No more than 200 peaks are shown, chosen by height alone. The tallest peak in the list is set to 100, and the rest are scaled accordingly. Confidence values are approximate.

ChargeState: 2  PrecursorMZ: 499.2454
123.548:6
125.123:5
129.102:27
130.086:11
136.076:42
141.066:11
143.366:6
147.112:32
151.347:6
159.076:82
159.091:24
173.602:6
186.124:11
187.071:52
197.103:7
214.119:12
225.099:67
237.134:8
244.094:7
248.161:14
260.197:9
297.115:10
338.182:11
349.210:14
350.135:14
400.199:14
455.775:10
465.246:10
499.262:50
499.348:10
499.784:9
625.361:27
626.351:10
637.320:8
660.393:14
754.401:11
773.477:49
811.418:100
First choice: DAGEYLTTK
Confidence: 0.99
Modified residues: none
Formula: C43H68N10O17
Calculated mass: 996.4764 Da
Precursor error: -0.1 ppm
Share of listed intensity explained: 53%
Backbone bonds with an ion: 6 of 8
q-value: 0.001
Taxon: Trichoplusia ni
Neutral mass: 996.476 Da
Labelled peaks: 147.112 = y1, 248.161 = y2, 349.210 = y3, 625.361 = y5, 754.401 = y6, 811.418 = y7, 187.071 = b2, 244.094 = b3, 129.102 = y1-18, 130.086 = y1-17, 159.076 = a2, 350.135 = int GEY, 136.076 = imm. Y

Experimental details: The study's record names Spodoptera frugiperda and Trichoplusia ni. Recorded for this sample: strain: High Five; material: cells; extract: tryptic peptides, high pH reversed-phase prefractionated; method: MaxQuant Andromeda peak list, HCD FTMS. Enzyme used for proteolysis: trypsin. Fragments with a clear isotope pattern were recalculated as singly charged ions.